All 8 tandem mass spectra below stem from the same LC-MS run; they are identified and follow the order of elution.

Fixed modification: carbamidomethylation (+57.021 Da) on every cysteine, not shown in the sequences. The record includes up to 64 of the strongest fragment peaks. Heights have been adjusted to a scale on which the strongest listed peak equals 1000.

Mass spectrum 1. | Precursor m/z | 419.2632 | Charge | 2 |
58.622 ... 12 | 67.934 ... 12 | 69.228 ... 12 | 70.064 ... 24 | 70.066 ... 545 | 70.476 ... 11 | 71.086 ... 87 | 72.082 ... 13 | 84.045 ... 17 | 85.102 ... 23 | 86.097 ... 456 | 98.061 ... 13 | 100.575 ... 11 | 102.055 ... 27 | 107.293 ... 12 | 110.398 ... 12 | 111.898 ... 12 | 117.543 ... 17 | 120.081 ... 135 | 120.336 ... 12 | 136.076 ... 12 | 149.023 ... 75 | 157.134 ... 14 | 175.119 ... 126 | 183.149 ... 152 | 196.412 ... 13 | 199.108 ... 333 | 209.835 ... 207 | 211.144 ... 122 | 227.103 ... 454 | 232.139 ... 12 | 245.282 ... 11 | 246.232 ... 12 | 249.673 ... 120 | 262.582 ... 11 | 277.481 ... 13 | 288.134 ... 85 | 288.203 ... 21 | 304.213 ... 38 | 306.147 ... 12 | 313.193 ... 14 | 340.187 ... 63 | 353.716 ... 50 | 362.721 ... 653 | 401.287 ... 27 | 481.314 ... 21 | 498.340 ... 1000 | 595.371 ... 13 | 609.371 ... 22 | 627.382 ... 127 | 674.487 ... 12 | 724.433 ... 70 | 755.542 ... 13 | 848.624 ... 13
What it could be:
- LPEPLIR (0.99)
Bonds covered: 6 of 6; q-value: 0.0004; From protein: Tryptophan--tRNA ligase (trpS, P73655); Location: 178-184; Organism: Synechocystis sp.
Peak identities:
| m/z | ion |
|---|---|
| 175.119 | y1 |
| 288.203 | y2 |
| 401.287 | y3 |
| 498.340 | y4 |
| 249.673 | y4^2 |
| 627.382 | y5 |
| 724.433 | y6 |
| 362.721 | y6^2 |
| 211.144 | b2 |
| 340.187 | b3 |
| 481.314 | y4-NH3 |
| 609.371 | y5-H2O |
| 353.716 | y6-H2O^2 |
| 183.149 | a2 |
| 199.108 | int(PE-CO) |
| 227.103 | int(PE) |
| 70.066 | imm(P) |
| 84.045 | imm(E-H2O) |
| 86.097 | imm(L/I) |
| 102.055 | imm(E) |

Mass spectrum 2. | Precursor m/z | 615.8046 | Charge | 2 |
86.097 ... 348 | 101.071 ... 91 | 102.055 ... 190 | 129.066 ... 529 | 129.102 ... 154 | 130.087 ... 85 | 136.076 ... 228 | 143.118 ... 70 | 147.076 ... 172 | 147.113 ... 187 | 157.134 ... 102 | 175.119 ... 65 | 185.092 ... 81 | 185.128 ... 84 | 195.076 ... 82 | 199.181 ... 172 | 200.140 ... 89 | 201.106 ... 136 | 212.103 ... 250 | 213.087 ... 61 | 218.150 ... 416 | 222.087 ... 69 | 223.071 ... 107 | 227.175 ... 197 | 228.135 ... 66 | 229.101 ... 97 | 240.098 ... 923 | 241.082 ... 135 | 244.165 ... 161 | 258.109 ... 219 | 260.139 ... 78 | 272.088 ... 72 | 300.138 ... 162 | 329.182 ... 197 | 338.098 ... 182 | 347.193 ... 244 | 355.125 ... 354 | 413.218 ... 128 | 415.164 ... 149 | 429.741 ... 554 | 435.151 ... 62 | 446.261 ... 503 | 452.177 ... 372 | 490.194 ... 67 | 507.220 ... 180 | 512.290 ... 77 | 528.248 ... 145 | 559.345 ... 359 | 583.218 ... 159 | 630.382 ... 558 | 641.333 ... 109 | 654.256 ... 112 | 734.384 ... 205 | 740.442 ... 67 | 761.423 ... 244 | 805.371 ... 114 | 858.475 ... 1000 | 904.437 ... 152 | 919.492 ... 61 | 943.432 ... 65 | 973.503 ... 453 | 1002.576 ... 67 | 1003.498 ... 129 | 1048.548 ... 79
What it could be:
- EQDPMAIVEAK (0.99)
Bonds covered: 9 of 10; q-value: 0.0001; From protein: Sll0169 protein (sll0169, Q55559); Location: 286-296; Organism: Synechocystis sp.
Peak identities:
| m/z | ion |
|---|---|
| 147.113 | y1 |
| 218.150 | y2 |
| 347.193 | y3 |
| 446.261 | y4 |
| 559.345 | y5 |
| 630.382 | y6 |
| 761.423 | y7 |
| 858.475 | y8 |
| 429.741 | y8^2 |
| 973.503 | y9 |
| 258.109 | b2 |
| 129.102 | y1-H2O |
| 130.087 | y1-NH3 |
| 200.140 | y2-H2O |
| 329.182 | y3-H2O |
| 240.098 | b2-H2O |
| 241.082 | b2-NH3 |
| 355.125 | b3-H2O |
| 452.177 | b4-H2O |
| 583.218 | b5-H2O |
| 654.256 | b6-H2O |
| 102.055 | a1 |
| 157.134 | int(AI-CO) |
| 185.092 | int(DP-CO) |
| 185.128 | int(AI) |
| 201.106 | int(PM-CO) |
| 213.087 | int(DP) |
| 229.101 | int(PM) |
| 300.138 | int(PMA) |
| 413.218 | int(PMAI) |
| 415.164 | int(DPMA) |
| 512.290 | int(PMAIV) |
| 641.333 | int(PMAIVE) |
| 86.097 | imm(L/I) |
| 101.071 | imm(Q) |

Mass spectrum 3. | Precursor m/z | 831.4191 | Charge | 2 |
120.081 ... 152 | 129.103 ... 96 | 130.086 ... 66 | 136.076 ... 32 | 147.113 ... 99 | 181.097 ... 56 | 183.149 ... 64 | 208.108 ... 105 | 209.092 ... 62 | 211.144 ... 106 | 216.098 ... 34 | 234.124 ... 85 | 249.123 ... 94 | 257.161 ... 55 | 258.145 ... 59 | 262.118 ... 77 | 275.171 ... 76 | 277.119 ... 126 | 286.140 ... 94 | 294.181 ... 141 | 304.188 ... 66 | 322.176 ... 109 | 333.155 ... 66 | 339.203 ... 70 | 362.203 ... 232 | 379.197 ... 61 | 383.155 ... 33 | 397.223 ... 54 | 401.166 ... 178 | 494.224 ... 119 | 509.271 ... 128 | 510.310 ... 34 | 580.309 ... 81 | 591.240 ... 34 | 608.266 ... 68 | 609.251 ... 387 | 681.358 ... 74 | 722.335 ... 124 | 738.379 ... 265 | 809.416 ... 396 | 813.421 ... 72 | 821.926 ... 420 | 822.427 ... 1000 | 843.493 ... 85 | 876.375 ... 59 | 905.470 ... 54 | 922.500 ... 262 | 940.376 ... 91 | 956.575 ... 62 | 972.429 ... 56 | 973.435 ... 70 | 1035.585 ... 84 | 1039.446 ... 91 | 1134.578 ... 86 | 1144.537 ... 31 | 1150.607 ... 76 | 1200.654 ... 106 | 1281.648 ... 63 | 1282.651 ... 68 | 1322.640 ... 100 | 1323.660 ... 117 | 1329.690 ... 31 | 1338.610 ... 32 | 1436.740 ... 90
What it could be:
- LPIWLVSNNM(ox)SESR (0.90)
Bonds covered: 5 of 13; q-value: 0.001; From protein: Slr0362 protein (slr0362, Q55579); Location: 74-87; Organism: Synechocystis sp.
Peak identities:
| m/z | ion |
|---|---|
| 940.376 | y8 |
| 1039.446 | y9 |
| 1338.610 | y11 |
| 211.144 | b2 |
| 510.310 | b4 |
| 876.375 | y8-CH4SO |
| 183.149 | a2 |

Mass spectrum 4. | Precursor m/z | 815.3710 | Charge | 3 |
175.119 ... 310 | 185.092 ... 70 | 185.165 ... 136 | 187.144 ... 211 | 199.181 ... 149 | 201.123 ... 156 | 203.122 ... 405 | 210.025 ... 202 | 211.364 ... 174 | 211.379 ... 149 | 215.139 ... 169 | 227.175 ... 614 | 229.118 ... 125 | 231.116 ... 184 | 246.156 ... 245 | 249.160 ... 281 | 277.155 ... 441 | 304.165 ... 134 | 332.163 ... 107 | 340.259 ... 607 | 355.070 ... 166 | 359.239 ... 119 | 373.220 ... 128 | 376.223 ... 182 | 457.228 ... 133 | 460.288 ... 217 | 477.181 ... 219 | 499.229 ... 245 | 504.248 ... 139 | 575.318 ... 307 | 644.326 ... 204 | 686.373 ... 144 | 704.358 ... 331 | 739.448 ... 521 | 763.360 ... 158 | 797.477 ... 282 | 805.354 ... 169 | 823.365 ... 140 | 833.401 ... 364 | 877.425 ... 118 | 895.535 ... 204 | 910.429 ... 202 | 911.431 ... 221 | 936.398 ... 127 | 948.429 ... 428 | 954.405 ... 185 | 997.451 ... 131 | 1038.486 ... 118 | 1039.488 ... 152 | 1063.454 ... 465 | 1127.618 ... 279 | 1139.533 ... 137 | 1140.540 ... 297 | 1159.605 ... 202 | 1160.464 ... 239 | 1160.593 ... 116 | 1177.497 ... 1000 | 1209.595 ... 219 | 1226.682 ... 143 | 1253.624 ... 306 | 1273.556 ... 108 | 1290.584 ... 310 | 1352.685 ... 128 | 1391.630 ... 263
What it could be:
- VMTTFEGGMVTLNDDEEDTIAR (0.99)
Bonds covered: 16 of 21; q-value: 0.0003; From protein: 3-amino-5-hydroxybenzoic acid synthase (slr1140, P73264); Location: 193-214; Organism: Synechocystis sp.
Peak identities:
| m/z | ion |
|---|---|
| 175.119 | y1 |
| 246.156 | y2 |
| 359.239 | y3 |
| 460.288 | y4 |
| 575.318 | y5 |
| 704.358 | y6 |
| 833.401 | y7 |
| 948.429 | y8 |
| 1063.454 | y9 |
| 1177.497 | y10 |
| 1290.584 | y11 |
| 1391.630 | y12 |
| 231.116 | b2 |
| 332.163 | b3 |
| 823.365 | b8 |
| 954.405 | b9 |
| 1160.464 | y10-NH3 |
| 1273.556 | y11-NH3 |
| 997.451 | y18-H2O^2 |
| 805.354 | b8-H2O |
| 936.398 | b9-H2O |
| 203.122 | a2 |
| 187.144 | int(TL-CO) |
| 201.123 | int(VT) |
| 215.139 | int(TL) |

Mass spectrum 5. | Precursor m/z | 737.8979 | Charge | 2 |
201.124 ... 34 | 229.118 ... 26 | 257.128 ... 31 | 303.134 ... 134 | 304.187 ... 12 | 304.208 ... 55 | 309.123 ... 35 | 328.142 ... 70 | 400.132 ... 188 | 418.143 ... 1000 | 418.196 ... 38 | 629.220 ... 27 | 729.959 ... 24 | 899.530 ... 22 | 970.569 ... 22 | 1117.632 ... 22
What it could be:
- DLEFADVNLGLIR (0.90)
Bonds covered: 4 of 12; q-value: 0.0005; From protein: Sll1884 protein (sll1884, P74121); Location: 317-329; Organism: Synechocystis sp.
Peak identities:
| m/z | ion |
|---|---|
| 899.530 | y8 |
| 970.569 | y9 |
| 1117.632 | y10 |
| 229.118 | b2 |
| 201.124 | a2 |

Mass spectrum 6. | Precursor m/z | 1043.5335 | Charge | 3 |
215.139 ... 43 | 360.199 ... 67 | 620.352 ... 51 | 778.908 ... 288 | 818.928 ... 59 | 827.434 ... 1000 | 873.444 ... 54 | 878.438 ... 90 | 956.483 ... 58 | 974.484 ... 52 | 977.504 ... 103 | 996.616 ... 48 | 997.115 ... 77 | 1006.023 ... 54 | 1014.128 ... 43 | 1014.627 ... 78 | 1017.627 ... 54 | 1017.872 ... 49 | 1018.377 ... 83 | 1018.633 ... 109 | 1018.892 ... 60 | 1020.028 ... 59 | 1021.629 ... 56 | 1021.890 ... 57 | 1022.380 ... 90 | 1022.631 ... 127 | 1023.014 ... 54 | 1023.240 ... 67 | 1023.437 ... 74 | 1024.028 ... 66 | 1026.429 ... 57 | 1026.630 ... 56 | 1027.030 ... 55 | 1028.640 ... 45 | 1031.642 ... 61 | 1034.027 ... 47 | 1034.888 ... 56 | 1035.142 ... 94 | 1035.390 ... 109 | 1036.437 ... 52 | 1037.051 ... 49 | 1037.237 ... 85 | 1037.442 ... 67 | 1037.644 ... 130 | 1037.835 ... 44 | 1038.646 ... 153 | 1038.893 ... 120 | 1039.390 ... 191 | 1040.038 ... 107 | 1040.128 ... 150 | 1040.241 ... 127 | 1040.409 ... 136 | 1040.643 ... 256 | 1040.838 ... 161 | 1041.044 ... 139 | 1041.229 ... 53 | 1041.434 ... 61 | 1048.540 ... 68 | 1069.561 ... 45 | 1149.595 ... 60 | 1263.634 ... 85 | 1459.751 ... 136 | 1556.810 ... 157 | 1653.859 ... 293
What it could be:
- ELMTDLGITLATSEPPPVNTAVEEFIANR (0.90)
Bonds covered: 12 of 28; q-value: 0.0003; From protein: Polyribonucleotide nucleotidyltransferase (pnp, P72659); Location: 219-247; Organism: Synechocystis sp.
Peak identities:
| m/z | ion |
|---|---|
| 360.199 | y3 |
| 620.352 | y5 |
| 878.438 | y7 |
| 977.504 | y8 |
| 1048.540 | y9 |
| 1149.595 | y10 |
| 1263.634 | y11 |
| 1459.751 | y13 |
| 1556.810 | y14 |
| 778.908 | y14^2 |
| 1653.859 | y15 |
| 827.434 | y15^2 |
| 873.444 | b8 |
| 974.484 | b9 |
| 818.928 | y15-NH3^2 |
| 956.483 | b9-H2O |
| 1069.561 | b10-H2O |
| 215.139 | a2 |

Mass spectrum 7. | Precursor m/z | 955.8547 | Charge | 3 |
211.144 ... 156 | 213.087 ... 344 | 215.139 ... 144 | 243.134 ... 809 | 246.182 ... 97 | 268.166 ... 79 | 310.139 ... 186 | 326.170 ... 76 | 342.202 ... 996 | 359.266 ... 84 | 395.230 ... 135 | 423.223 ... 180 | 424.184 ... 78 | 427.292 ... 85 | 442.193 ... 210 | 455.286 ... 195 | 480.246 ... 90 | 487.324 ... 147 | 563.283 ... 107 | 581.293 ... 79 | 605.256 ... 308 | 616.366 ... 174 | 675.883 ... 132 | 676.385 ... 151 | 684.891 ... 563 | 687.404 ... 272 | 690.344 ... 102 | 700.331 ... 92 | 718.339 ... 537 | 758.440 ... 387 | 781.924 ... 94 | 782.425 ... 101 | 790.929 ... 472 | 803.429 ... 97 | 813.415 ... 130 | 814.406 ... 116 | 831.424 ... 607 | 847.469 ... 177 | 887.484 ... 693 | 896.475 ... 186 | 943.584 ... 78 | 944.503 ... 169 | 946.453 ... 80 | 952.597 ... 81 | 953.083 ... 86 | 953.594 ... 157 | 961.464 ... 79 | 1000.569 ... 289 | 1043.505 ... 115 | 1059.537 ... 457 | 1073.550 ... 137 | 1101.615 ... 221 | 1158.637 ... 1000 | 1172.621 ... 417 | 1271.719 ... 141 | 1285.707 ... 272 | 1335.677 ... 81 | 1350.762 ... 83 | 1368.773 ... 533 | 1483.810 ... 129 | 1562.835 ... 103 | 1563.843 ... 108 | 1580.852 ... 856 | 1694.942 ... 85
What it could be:
- LEVIPDTQYLLPDPIGTLEAAEQLVK (0.99)
Bonds covered: 20 of 25; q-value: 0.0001; From protein: Bifunctional protein ThiO/ThiG (thiO/thiG, Q55710); Location: 499-524; Organism: Synechocystis sp.
Peak identities:
| m/z | ion |
|---|---|
| 246.182 | y2 |
| 359.266 | y3 |
| 487.324 | y4 |
| 616.366 | y5 |
| 687.404 | y6 |
| 758.440 | y7 |
| 887.484 | y8 |
| 1000.569 | y9 |
| 1101.615 | y10 |
| 1158.637 | y11 |
| 1271.719 | y12 |
| 1368.773 | y13 |
| 684.891 | y13^2 |
| 1483.810 | y14 |
| 1580.852 | y15 |
| 790.929 | y15^2 |
| 847.469 | y16^2 |
| 243.134 | b2 |
| 342.202 | b3 |
| 455.286 | b4 |
| 896.475 | b8 |
| 1059.537 | b9 |
| 1172.621 | b10 |
| 1285.707 | b11 |
| 1350.762 | y13-H2O |
| 675.883 | y13-H2O^2 |
| 1562.835 | y15-H2O |
| 781.924 | y15-H2O^2 |
| 215.139 | a2 |
| 427.292 | a4 |
| 211.144 | int(IP) |
| 213.087 | int(PD) |
| 268.166 | int(PIG) |
| 310.139 | int(PDP) |
| 326.170 | int(IPD) |
| 423.223 | int(LPDP) |
| 442.193 | int(PDTQ) |
| 480.246 | int(PDPIG) |
| 581.293 | int(PDPIGT) |
| 605.256 | int(PDTQY) |
| 718.339 | int(PDTQYL) |
| 676.385 | y13-H2O^2 M+1 |
| 782.425 | y15-H2O^2 M+1 |
| 1563.843 | y15-H2O M+1 |

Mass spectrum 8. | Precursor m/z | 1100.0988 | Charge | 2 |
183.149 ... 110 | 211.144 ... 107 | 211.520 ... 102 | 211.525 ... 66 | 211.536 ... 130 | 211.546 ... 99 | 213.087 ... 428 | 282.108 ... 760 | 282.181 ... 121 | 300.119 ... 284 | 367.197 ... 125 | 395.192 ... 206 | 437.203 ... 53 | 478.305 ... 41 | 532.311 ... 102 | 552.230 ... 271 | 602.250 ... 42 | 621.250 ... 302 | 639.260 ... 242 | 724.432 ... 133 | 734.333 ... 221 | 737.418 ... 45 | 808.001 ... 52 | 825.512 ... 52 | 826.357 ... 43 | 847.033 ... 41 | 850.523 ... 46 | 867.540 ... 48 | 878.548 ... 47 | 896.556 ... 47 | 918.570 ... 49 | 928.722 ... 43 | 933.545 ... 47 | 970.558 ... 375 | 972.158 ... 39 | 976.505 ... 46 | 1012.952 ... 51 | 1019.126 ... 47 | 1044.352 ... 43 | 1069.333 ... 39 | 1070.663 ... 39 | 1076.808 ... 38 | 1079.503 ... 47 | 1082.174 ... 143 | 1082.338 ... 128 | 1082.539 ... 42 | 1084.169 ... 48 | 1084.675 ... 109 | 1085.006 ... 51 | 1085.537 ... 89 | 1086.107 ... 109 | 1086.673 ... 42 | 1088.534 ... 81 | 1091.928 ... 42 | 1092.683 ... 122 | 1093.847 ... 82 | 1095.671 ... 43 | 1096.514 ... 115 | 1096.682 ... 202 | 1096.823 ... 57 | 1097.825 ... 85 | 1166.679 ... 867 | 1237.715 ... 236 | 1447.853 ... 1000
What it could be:
- (pyro)-QDLPDSLPLAPVPDLIAQVSK (0.90)
Bonds covered: 8 of 20; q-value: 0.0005; From protein: Coenzyme A biosynthesis bifunctional protein CoaBC (coaBC, P73881); Location: 297-317; Organism: Synechocystis sp.
Peak identities:
| m/z | ion |
|---|---|
| 532.311 | y5 |
| 970.558 | y9 |
| 1166.679 | y11 |
| 1237.715 | y12 |
| 1447.853 | y14 |
| 724.432 | y14^2 |
| 437.203 | b4 |
| 552.230 | b5 |
| 639.260 | b6 |
| 621.250 | b6-H2O |
| 734.333 | b7-H2O |
| 183.149 | int(LP-CO) |
| 211.144 | int(LP) |
| 213.087 | int(PD) |
| 282.108 | int(PDS-H2O) |
| 282.181 | int(PLA) |
| 300.119 | int(PDS) |
| 478.305 | int(PLAPV) |

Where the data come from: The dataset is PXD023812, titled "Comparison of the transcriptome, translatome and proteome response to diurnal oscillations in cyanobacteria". The sample was obtained from Synechocystis sp. PCC 6803 substr. GT-I. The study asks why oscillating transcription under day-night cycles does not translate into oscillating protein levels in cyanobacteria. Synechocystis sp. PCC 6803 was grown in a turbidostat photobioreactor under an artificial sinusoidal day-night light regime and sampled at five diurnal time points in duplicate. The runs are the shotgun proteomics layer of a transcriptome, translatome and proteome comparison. Sample conditions: strain: PCC 6803 substrain GT-I; material: cells; medium: BG-11; setting: turbidostat photobioreactor, artificial day-night light regime, 7% CO2. Proteolytic enzyme: trypsin. Measured on Q Exactive HF (HCD).